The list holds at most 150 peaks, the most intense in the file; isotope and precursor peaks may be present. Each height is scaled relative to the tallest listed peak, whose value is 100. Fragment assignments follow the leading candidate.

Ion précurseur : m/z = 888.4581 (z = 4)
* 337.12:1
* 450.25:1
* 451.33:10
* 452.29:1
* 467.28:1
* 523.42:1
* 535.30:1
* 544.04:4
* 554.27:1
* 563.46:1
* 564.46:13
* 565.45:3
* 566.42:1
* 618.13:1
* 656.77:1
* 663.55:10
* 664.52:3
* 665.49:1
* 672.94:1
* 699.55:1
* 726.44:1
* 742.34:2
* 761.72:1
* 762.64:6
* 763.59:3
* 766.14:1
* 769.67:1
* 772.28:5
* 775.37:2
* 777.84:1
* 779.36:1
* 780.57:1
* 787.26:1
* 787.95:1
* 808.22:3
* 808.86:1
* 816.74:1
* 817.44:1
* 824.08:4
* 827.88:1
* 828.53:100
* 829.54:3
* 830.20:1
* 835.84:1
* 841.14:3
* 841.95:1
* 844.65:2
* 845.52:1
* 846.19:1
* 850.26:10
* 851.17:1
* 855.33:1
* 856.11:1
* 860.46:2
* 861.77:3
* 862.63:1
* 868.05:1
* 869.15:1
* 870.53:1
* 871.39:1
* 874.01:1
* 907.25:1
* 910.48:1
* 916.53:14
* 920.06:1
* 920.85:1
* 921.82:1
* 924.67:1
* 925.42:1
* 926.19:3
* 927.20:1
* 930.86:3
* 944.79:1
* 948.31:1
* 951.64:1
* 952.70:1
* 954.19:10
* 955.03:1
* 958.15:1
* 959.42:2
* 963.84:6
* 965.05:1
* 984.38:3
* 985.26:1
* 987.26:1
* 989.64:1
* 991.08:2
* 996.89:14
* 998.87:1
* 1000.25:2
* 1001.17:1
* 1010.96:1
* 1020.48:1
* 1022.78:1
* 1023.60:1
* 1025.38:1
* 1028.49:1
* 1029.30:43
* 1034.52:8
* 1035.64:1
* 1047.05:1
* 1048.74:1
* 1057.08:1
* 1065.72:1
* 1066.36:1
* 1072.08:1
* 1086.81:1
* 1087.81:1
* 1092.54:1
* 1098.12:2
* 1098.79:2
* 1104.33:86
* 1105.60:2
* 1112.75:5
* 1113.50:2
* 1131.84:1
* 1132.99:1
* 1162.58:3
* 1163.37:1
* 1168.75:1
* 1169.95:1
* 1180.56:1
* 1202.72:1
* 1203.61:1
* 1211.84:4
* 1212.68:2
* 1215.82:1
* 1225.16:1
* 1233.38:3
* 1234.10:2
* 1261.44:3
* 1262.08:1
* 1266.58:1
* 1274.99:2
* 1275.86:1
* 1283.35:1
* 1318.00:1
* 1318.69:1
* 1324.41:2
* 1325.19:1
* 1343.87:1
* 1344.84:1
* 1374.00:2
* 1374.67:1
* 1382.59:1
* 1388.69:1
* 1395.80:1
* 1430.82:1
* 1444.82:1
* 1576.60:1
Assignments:
- y1, 451.33
- y2, 564.46
- y3, 663.55
- y4, 762.64
- y5, 861.77
- y7 2+, 544.04
- y22 3+, 1029.30
- b19 2+, 1233.38
- y21 3+ or b24 3+, 996.89
- y24 3+ or b17 2+, 1104.33
- y1 13C, 452.29
- y2 13C, 565.45
- y3 13C, 664.52
- y4 13C, 763.59
- y5 13C, 862.63
Possible sequences:
* IQPQPPDEDGDHSDK[TMTpro]EDEQPQVVVLK[TMTpro] (prob. 0.90)
Theoretical neutral mass: 3549.8084 Da
Error: -1.4 ppm
Matched intensity: 42%
Bond coverage: 7 of 25
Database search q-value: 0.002
From protein: Uncharacterized protein KIAA1143 (KIAA1143, Q96AT1)
Measured neutral mass: 3549.803 Da
Stretches of unproven order: I1-Q4, P5-Q19, P20-Q21

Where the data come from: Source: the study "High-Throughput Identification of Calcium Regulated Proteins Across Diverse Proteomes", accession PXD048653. The sample analysed here came from Homo sapiens. Proteome integral solubility alteration (PISA) thermal stability assays were used to find proteins whose thermostability changes with calcium, across human cell lysate, yeast lysate and mouse mitochondria. In these runs, HEK293T lysates treated with EGTA, calcium, magnesium or calcium plus magnesium were heated over a 42-62 °C gradient, and the soluble fractions were TMTpro-multiplexed and fractionated. Conditions of this sample: strain: HEK293T; material: cell lysate, soluble fraction after heating; treatment: thermal gradient 42-62 °C (PISA); fraction: 3. Digestion of the proteins employed trypsin. Mass spectrometer Orbitrap Eclipse, fragmentation CID. Low-resolution MS/MS; allow 0.5 m/z on fragment masses.